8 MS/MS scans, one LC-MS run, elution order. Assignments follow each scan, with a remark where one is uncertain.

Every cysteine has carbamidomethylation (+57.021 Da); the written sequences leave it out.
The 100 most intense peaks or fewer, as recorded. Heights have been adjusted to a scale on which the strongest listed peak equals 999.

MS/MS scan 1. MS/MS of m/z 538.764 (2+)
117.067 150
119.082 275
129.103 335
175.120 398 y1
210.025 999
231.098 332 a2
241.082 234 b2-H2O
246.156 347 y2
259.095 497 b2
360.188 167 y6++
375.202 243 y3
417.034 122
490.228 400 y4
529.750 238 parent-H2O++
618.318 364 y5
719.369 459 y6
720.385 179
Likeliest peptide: EEVTKDEAR - 0.99
Modified residues: none
From protein: Threonine--tRNA ligase (thrS, Q04JD7)
Taxon: Streptococcus pneumoniae
Order not shown by the fragments: none

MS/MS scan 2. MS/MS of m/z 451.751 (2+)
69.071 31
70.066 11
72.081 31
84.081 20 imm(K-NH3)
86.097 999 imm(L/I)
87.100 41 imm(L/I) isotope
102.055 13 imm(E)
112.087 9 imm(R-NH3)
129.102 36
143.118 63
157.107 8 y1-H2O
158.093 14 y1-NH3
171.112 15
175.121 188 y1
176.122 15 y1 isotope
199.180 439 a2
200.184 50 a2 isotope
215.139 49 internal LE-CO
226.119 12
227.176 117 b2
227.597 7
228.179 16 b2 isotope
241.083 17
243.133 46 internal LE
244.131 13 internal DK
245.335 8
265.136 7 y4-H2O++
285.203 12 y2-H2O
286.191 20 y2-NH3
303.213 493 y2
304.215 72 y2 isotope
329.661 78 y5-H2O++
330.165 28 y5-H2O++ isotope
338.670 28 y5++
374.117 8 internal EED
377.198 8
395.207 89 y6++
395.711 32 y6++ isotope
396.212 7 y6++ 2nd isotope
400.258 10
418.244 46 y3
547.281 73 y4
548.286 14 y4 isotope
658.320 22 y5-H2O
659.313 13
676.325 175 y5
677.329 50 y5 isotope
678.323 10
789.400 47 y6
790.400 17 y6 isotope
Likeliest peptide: ILEEDKR - 0.99
Modified residues: none
From protein: Transcription termination/antitermination protein NusA (nusA, A0A0H2ZL13)
Taxon: Streptococcus pneumoniae
Order not shown by the fragments: none

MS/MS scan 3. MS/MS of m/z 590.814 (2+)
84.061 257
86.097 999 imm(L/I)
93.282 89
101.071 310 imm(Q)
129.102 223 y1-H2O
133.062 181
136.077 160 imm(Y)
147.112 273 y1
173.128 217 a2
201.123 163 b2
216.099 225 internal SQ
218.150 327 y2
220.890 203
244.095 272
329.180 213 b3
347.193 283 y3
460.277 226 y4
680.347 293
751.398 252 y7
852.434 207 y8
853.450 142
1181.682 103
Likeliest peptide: ISQTAGYIEAK - 0.99
Modified residues: none
From protein: UDP-N-acetylglucosamine 1-carboxyvinyltransferase 1 (murA1, Q97NQ4)
Taxon: Streptococcus pneumoniae
Order not shown by the fragments: I1-S2, A5-Y7

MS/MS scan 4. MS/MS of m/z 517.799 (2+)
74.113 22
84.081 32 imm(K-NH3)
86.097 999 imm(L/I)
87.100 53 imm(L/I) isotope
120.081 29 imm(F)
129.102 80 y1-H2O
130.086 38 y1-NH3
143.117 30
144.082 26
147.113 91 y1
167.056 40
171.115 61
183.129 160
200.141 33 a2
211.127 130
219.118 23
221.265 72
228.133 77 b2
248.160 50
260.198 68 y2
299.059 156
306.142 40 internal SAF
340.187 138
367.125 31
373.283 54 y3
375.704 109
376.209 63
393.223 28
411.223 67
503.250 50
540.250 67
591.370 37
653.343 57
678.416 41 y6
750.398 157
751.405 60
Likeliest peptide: LNESAFLLK - 0.85
Modified residues: none
From protein: DNA topoisomerase 4 subunit B (parE, Q59961)
Taxon: Streptococcus pneumoniae
Order not shown by the fragments: L1-N2, S4-F6

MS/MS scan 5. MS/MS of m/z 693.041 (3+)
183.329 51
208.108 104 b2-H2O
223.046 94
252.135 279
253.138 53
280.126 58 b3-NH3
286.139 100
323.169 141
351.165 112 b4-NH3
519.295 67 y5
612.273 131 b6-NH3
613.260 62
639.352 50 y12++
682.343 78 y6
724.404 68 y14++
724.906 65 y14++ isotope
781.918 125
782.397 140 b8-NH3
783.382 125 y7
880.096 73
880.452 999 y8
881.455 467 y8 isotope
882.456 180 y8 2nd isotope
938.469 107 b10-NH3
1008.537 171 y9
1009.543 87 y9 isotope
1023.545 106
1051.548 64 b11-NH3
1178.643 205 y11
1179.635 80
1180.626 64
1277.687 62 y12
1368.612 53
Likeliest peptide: QPAAFNGIVGLKPTYGTVSR with an M+1 precursor - 0.90
Modified residues: none
Order not shown by the fragments: Q1-N6, G7-I8, G10-L11, G16-R20

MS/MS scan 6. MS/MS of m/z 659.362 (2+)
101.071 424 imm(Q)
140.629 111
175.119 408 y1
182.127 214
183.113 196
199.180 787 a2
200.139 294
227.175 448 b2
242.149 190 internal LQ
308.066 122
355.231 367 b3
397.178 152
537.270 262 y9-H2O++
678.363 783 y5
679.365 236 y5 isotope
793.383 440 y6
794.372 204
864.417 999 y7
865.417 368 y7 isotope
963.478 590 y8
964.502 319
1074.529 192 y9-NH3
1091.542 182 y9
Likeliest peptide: LLQVADFNIER - 0.99
Modified residues: none
From protein: ATP-dependent Clp protease ATP-binding subunit ClpX (clpX, Q04JH9)
Taxon: Streptococcus pneumoniae
Order not shown by the fragments: F7-E10

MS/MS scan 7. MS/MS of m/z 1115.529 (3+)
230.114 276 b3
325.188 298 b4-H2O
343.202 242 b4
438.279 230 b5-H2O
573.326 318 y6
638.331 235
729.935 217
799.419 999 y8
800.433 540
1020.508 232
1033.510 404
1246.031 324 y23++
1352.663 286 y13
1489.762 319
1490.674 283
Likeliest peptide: GATILAEVVGYGNTCDAYHMTSPHPEGQGAIK - 0.60

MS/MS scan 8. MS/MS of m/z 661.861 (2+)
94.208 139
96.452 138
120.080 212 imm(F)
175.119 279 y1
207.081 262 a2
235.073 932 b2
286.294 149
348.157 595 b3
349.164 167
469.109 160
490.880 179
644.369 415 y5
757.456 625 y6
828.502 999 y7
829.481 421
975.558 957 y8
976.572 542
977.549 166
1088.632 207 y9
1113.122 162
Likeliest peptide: M[Oxidation]SLFALEQVLR - 0.65 or M[Oxidation]SIFALEQVLR - 0.35
The I/L forms fit the peaks equally well.

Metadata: Species listed for the study: Streptococcus pneumoniae TIGR4 and Streptococcus pneumoniae D39. Digested with trypsin. What were the spectra measured on? Q Exactive HF.